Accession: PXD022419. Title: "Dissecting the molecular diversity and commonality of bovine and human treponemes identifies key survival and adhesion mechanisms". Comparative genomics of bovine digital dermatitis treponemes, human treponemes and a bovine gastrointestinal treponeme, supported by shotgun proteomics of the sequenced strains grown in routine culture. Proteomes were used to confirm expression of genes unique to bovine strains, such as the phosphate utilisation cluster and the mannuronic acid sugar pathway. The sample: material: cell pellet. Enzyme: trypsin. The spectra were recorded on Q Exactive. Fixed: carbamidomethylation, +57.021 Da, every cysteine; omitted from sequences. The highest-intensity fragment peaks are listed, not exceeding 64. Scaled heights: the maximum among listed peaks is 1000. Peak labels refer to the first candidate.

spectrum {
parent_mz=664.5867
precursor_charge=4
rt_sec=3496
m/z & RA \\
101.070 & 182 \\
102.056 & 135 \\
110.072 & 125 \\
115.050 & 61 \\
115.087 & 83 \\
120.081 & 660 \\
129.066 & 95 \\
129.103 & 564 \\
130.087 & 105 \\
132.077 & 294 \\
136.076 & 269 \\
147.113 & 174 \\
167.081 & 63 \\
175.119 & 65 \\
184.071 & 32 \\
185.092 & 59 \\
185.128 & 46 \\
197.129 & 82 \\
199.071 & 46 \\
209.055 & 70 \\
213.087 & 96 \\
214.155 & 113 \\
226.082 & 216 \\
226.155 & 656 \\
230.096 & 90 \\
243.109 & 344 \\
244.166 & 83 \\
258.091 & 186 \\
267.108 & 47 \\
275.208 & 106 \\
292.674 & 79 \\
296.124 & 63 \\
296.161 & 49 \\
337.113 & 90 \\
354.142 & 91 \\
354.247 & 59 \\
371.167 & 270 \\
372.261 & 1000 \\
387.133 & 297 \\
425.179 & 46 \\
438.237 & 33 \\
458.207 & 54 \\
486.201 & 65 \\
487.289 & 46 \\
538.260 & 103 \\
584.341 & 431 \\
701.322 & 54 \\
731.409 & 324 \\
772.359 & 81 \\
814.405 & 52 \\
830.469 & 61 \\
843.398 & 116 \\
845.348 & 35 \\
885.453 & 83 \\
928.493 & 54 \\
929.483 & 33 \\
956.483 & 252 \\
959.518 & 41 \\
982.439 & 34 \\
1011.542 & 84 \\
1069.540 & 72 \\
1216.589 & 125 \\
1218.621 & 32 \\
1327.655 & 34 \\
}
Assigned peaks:
- y3, 372.261
- immonium F, 120.081
- PK internal, 226.155
- y1-H2O, 129.103
- y5, 584.341
- b2, 243.109
- y6, 731.409
- PCE internal, 387.133
- b3, 371.167
- immonium Y, 136.076
- b2-NH3, 226.082
- PC internal, 258.091
- immonium Q, 101.070
- y1, 147.113
- immonium E, 102.056
- immonium H, 110.072
- y2, 275.208
- y1-NH3, 130.087
- b5-NH3, 538.260
- PD internal, 213.087
- b3-NH3, 354.142
- PC-CO internal, 230.096
- b8-NH3, 885.453
- b7-NH3, 772.359
- y5²⁺, 292.674
- PCEV internal, 486.201
- PD-CO internal, 185.092
- y3-H2O, 354.247
- EH internal, 267.108
- y4, 487.289
- IA internal, 185.128
- TEHG internal, 425.179
- y8, 959.518
- PDPK internal, 438.237
Rank 1: NQQIAAYLTEHGIPCEVFPDPKK (99%)
Molecular formula: C119H183N31O36S; Monoisotopic mass: 2654.3163 Da; Share of listed intensity explained: 75%; Cleavages seen: 9 of 22; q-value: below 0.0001